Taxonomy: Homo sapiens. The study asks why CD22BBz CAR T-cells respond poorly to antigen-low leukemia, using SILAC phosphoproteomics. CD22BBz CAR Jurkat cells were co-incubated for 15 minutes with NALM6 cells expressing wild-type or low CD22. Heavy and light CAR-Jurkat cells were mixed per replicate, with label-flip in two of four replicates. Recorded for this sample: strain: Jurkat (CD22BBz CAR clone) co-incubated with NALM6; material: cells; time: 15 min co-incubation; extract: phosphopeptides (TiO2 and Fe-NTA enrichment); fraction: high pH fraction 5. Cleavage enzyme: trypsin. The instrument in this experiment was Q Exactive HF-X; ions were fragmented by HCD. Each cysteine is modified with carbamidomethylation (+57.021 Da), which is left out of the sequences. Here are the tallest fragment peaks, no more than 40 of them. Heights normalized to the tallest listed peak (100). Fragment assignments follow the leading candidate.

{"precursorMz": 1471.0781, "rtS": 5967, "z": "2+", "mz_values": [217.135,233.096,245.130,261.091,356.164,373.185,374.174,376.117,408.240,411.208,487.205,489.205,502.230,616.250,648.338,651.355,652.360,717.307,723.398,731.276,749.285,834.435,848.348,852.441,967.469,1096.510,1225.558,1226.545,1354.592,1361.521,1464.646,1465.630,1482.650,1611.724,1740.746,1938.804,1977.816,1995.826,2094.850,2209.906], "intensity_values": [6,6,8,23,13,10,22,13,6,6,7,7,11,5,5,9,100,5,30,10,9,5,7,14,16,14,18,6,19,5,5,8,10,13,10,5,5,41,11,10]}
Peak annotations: 217.135 [internal ML-CO]; 233.096 [a2]; 245.130 [internal ML]; 261.091 [b2]; 356.164 [b3-H2O]; 373.185 [internal PFQ]; 374.174 [b3]; 376.117 [internal MED]; 408.240 [y3]; 487.205 [b4-H2O]; 489.205 [internal LMED]; 502.230 [internal PFQE]; 616.250 [b5-H2O]; 652.360 [y5]; 723.398 [y6]; 731.276 [b6-H2O]; 749.285 [b6]; 834.435 [y7-H2O]; 848.348 [b7]; 852.441 [y7]; 967.469 [y8]; 1096.510 [y9]; 1225.558 [y10]; 1354.592 [y11]; 1361.521 [b12-H3PO4]; 1464.646 [y12-H2O]; 1465.630 [y12-NH3]; 1482.650 [y12]; 1740.746 [y14]; 1938.804 [y16-H3PO4]; 1995.826 [y17-H3PO4]; 2209.906 [y19-H3PO4]
Proposed peptide: EMLMEDVGS(+79.97)EEEQEEEDEAPFQEK(+4.03)
P(correct): 0.99
PTMs: phosphorylation on S9 and a SILAC label on K24
Formula: C117H174[2H]4N27O55PS2
Error: +0.8 ppm
Bonds covered: 14 of 23
Organism: Homo sapiens
Observed mass: 2940.142 Da
Residues the ladder does not order: E1-M2, M4-D6, G8-E10, P20-F21, Q22-K24